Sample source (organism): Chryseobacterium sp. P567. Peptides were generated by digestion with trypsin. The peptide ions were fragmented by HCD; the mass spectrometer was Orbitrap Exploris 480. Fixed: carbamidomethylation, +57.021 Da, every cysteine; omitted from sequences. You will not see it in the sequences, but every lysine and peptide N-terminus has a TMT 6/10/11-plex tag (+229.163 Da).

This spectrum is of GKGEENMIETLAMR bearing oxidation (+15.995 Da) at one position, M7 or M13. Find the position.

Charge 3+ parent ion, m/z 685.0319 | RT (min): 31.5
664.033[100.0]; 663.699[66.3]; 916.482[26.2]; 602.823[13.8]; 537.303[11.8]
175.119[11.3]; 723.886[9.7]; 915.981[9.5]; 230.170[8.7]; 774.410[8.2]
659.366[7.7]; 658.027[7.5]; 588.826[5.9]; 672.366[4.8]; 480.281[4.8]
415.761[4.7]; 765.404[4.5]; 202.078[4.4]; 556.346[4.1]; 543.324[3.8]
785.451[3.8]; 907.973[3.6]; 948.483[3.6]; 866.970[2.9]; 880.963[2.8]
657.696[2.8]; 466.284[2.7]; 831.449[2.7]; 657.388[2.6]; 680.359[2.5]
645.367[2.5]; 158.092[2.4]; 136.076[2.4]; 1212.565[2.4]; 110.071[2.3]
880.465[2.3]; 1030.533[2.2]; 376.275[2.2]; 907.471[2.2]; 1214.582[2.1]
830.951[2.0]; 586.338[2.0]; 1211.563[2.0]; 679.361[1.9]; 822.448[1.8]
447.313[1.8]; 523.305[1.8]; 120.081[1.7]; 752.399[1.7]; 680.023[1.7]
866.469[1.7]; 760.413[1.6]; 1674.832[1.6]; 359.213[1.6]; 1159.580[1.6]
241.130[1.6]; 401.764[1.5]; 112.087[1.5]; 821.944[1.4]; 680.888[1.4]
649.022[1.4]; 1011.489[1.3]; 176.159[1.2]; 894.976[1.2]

Compatible with b7 2+ at 602.823, b9 2+ at 723.886 and b10 2+ at 774.410: M13. Not compatible: M7. The location is M13: GKGEENMIETLAM[Oxidation]R.

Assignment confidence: 99%
Peaks accounted for: {"112.09": "imm R-NH3", "158.09": "y1-NH3", "175.12": "y1", "230.17": "cleaved tag", "415.76": "b4 2+", "480.28": "b5 2+", "537.30": "b6 2+", "543.32": "y5-CH4SO", "602.82": "b7 2+", "659.37": "b8 2+", "663.70": "p-CH4SO 3+", "664.03": "p-CH4SO 3+ 13C", "672.37": "y6-CH4SO", "679.36": "p-NH3 3+", "723.89": "b9 2+", "765.40": "b10-H2O 2+", "774.41": "b10 2+", "785.45": "y7-CH4SO", "821.94": "b11-H2O 2+", "822.45": "b11-H2O 2+ 13C", "830.95": "b11 2+", "831.45": "b11 2+ 13C", "866.47": "b12 2+", "866.97": "b12 2+ 13C", "1030.53": "y9-CH4SO", "1159.58": "y10-CH4SO"}